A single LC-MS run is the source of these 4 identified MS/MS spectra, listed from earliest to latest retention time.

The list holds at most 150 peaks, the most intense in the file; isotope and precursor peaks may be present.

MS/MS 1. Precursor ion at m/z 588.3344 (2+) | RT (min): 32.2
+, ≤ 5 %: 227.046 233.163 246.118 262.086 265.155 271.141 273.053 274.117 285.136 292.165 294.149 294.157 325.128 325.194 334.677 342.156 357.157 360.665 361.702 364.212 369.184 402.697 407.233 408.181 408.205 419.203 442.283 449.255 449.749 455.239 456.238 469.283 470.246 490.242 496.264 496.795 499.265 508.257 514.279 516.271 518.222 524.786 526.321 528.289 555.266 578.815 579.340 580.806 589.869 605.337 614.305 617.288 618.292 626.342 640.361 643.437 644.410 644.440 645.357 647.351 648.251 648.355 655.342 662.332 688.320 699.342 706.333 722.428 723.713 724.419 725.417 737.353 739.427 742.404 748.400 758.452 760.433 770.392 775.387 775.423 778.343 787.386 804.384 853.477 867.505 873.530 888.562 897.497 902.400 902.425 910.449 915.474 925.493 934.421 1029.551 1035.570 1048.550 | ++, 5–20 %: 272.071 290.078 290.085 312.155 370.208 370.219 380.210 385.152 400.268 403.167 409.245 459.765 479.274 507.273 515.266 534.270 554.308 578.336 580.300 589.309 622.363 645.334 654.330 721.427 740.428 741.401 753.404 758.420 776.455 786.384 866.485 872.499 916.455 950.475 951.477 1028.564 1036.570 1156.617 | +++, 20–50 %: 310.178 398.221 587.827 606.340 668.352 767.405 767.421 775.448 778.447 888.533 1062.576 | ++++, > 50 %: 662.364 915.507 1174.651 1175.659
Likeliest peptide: IFHGVNVVYK (99%)
PTMs: none
Formula: C57H86N14O13
Precursor error: +3.7 ppm
Cleavages seen: 9 of 9
Explained peaks: 310.178 y2, 409.245 y3, 622.363 y5, 721.427 y6, 778.447 y7, 915.507 y8, 1062.576 y9, 398.221 b3, 455.239 b4, 554.308 b5, 668.352 b6, 334.677 b6 2+, 767.421 b7, 866.485 b8, 1029.551 b9, 292.165 y2-H2O, 605.337 y5-NH3, 449.749 y8-NH3 2+, 380.210 b3-H2O, 233.163 a2, 370.219 a3, 640.361 a6, 739.427 a7, 1175.659 precursor, 271.141 internal-GVN, 294.157 internal-HGV, 342.156 internal-FHG, 370.208 internal-GVNV, 456.238 b4 isotope, 722.428 y6 isotope

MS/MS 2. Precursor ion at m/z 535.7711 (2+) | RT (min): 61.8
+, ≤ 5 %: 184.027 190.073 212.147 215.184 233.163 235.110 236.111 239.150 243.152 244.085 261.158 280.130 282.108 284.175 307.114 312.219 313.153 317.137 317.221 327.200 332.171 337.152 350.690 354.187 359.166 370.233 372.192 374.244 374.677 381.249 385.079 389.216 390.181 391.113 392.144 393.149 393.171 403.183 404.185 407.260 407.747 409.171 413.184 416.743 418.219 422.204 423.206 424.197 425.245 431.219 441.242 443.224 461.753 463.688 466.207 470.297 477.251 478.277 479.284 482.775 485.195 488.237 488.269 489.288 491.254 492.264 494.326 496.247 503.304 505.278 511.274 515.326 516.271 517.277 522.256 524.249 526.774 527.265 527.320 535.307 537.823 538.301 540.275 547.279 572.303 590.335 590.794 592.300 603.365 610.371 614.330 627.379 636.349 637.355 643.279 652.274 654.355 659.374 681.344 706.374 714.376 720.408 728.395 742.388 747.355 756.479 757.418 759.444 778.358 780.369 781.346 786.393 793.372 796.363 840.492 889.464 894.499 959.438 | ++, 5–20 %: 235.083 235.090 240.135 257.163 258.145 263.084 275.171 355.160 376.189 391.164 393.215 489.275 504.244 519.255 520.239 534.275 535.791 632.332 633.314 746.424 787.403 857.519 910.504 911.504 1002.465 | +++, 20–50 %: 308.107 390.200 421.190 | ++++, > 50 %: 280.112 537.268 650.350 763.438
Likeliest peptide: C[+57.0215]FLLFDQK (98%)
PTMs: carbamidomethylation on C1
Formula: C50H75N11O13S
Precursor error: +0.9 ppm
Cleavages seen: 5 of 7
Explained peaks: 275.171 y2, 390.200 y3, 650.350 y5, 763.438 y6, 910.504 y7, 308.107 b2, 421.190 b3, 681.344 b5, 796.363 b6, 257.163 y2-H2O, 258.145 y2-NH3, 372.192 y3-H2O, 519.255 y4-H2O, 520.239 y4-NH3, 403.183 b3-H2O, 516.271 b4-H2O, 778.358 b6-H2O, 280.112 a2, 233.163 internal-FL-CO, 261.158 internal-FL, 374.244 internal-FLL, 376.189 internal-LFD, 391.164 internal-FDQ, 504.244 internal-LFDQ, 404.185 b3-H2O isotope, 911.504 y7 isotope

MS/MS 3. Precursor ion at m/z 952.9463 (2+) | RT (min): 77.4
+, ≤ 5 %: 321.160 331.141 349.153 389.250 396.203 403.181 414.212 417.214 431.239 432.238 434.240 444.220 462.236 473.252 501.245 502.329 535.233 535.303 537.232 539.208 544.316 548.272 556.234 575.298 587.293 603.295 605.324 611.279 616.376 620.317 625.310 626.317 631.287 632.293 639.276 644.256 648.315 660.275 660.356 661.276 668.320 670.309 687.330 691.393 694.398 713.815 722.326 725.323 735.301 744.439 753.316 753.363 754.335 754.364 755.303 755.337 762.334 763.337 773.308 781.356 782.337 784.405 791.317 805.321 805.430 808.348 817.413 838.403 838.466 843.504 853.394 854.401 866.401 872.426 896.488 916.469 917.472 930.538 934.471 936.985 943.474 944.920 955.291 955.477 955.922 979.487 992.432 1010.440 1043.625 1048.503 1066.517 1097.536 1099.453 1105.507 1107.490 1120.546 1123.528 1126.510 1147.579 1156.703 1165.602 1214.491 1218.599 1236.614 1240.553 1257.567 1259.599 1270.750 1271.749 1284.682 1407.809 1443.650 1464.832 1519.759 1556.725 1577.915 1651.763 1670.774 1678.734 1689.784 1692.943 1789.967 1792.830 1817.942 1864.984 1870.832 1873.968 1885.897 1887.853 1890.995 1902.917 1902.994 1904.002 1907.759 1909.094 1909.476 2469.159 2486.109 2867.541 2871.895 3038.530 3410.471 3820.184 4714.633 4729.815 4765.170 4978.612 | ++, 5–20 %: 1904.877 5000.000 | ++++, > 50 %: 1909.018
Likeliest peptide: FSNLWC[+57.0215]YENFIQQR (90%)
PTMs: carbamidomethylation on C6
Formula: C87H121N23O24S
Precursor error: +5.5 ppm
Cleavages seen: 10 of 13
Explained peaks: 431.239 y3, 544.316 y4, 691.393 y5, 805.430 y6, 934.471 y7, 1097.536 y8, 1257.567 y9, 1443.650 y10, 722.326 y10 2+, 1556.725 y11, 1670.774 y12, 349.153 b3, 462.236 b4, 648.315 b5, 808.348 b6, 1214.491 b9, 414.212 y3-NH3, 916.469 y7-H2O, 1240.553 y9-NH3, 713.815 y10-NH3 2+, 331.141 b3-H2O, 444.220 b4-H2O, 631.287 b5-NH3, 791.317 b6-NH3, 321.160 a3, 434.240 a4, 620.317 a5, 1904.877 precursor, 432.238 y3 isotope, 632.293 b5-NH3 isotope, 917.472 y7-H2O isotope

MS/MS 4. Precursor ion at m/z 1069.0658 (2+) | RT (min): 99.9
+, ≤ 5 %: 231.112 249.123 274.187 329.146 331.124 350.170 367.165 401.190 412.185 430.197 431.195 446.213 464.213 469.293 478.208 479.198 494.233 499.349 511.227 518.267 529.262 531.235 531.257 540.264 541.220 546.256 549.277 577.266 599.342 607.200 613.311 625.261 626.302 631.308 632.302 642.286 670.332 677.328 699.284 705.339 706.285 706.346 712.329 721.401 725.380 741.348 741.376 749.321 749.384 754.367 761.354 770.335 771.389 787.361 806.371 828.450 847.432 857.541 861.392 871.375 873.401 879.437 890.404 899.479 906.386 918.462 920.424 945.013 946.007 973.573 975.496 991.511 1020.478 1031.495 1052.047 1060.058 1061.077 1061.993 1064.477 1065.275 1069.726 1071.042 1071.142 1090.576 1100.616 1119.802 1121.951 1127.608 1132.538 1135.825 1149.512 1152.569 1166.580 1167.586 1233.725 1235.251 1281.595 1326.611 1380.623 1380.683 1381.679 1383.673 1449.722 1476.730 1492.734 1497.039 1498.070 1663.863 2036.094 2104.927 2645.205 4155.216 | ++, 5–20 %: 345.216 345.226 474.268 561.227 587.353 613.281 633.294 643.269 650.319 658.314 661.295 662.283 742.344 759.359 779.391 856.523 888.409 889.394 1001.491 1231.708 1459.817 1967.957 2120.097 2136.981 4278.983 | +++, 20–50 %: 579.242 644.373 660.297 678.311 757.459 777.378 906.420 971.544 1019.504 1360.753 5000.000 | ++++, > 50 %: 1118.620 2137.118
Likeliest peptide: TFTNDVVEIFDVLGIEAVR (99%)
PTMs: none
Formula: C97H153N23O31
Precursor error: +3.2 ppm
Cleavages seen: 17 of 18
Explained peaks: 274.187 y2, 345.226 y3, 474.268 y4, 587.353 y5, 644.373 y6, 757.459 y7, 856.523 y8, 971.544 y9, 1118.620 y10, 1231.708 y11, 1360.753 y12, 1459.817 y13, 945.013 y17 2+, 2036.094 y18, 249.123 b2, 350.170 b3, 464.213 b4, 579.242 b5, 678.311 b6, 777.378 b7, 906.420 b8, 1019.504 b9, 1166.580 b10, 1281.595 b11, 1380.683 b12, 1663.863 b15, 1100.616 y10-H2O, 721.401 y13-H2O 2+, 828.450 y15-H2O 2+, 231.112 b2-H2O, 561.227 b5-H2O, 660.297 b6-H2O, 759.359 b7-H2O, 888.409 b8-H2O, 889.394 b8-NH3, 1001.491 b9-H2O, 1476.730 b13-NH3, 650.319 a6, 749.384 a7, 991.511 a9, 1060.058 precursor-H2O 2+, 2137.118 precursor, 329.146 internal-NDV, 331.124 internal-TND, 661.295 b6-H2O isotope, 890.404 b8-NH3 isotope, 1167.586 b10 isotope, 1381.679 b12 isotope

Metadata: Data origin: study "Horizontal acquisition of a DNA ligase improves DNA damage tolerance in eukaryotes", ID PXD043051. The sample analysed here came from Adineta vaga. Digestion: trypsin. MS instrument: timsTOF Pro.